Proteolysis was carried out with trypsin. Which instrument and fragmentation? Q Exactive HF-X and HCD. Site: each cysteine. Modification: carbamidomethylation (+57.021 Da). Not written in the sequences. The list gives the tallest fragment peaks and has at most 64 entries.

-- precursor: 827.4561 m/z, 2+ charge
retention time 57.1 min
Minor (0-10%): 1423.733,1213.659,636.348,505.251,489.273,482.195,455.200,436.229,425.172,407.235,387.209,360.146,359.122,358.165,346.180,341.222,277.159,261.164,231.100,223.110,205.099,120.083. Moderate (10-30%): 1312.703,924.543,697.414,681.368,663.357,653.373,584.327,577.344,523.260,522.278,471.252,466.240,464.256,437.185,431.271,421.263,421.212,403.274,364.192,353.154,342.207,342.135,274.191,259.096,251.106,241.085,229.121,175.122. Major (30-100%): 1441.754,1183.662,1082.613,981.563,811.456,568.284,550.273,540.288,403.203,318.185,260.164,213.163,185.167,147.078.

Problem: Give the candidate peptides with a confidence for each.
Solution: LVEETTGLNLYFVR (prob. 99%)

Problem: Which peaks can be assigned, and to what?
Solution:
mz,ion
120.083,imm F
175.122,y1
185.167,a2
213.163,b2
229.121,int VE
231.100,int ET
241.085,int EE-H2O
259.096,int EE
274.191,y2
277.159,int LY
341.222,int LNL
342.135,int EET-H2O
342.207,b3
358.165,int VEE
360.146,int EET
421.263,y3
471.252,b4
584.327,y4
697.414,y5
811.456,y6
924.543,y7
981.563,y8
1082.613,y9
1183.662,y10
1312.703,y11
1423.733,y12-H2O
1441.754,y12

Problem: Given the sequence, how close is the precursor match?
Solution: By calculation the m/z is 827.4460, which means an error of +12.3 ppm.

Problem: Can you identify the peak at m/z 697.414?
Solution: That peak, m/z 697.414, is y5: the last 5 residues (LYFVR), charge 1+.